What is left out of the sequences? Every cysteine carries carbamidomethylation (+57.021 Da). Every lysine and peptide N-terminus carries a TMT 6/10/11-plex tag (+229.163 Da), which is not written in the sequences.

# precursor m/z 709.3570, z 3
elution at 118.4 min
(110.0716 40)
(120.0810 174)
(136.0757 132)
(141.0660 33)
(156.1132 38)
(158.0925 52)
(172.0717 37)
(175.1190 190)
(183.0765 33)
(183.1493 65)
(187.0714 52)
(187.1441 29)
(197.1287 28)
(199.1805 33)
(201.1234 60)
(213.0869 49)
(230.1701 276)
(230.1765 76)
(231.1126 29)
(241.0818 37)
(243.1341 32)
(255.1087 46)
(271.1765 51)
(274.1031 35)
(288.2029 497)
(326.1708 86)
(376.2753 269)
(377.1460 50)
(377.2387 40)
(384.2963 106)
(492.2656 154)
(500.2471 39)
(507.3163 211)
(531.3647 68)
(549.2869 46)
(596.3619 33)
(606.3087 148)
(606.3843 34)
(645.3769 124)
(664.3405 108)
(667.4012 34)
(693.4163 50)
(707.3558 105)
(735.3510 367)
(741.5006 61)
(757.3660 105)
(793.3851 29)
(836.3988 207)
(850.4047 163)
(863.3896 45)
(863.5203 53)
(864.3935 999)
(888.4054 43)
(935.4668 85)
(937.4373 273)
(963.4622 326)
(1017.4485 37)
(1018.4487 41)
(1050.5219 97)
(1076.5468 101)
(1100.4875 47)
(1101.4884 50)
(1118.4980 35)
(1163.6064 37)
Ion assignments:
- y1, 175.12
- y2, 288.20
- y5, 664.34
- y6, 793.39
- y7, 850.40
- y8, 937.44
- y9, 1050.52
- y10, 1163.61
- b1, 377.24
- b2, 492.27
- b3, 549.29
- b4, 606.31
- b5, 735.35
- b6, 864.39
- b7, 963.46
- b8, 1076.55
- y1-NH3, 158.09
- y2-NH3, 271.18
- y4-NH3, 500.25
- a5, 707.36
- a6, 836.40
- a7, 935.47
- internal GE, 187.07
- internal IS, 201.12
- internal SGE, 274.10
- internal FND, 377.15
- Imm-F, 120.08
- intact tag, 230.17
Best candidate: FDGGEEVLISGEFNDLR - very strong
Modified residues: only the fixed ones
Elemental formula: C91[13C]4H145N22[15N]O32
Monoisotopic mass: 2125.0531 Da
Mass error: -1.8 ppm
Matched intensity: 68%
Cleavages seen: 14 of 16
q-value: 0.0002
Source protein: 2,4-dienoyl-CoA reductase [(3E)-enoyl-CoA-producing], mitochondrial (DECR1, Q16698)

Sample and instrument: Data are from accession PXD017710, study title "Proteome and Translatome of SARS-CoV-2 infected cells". The sample under study is from Homo sapiens. The sample: run type: fraction series; material: cells; fraction: 3. The digesting enzyme was trypsin. Fragment spectra were generated by HCD and measured on Q Exactive HF.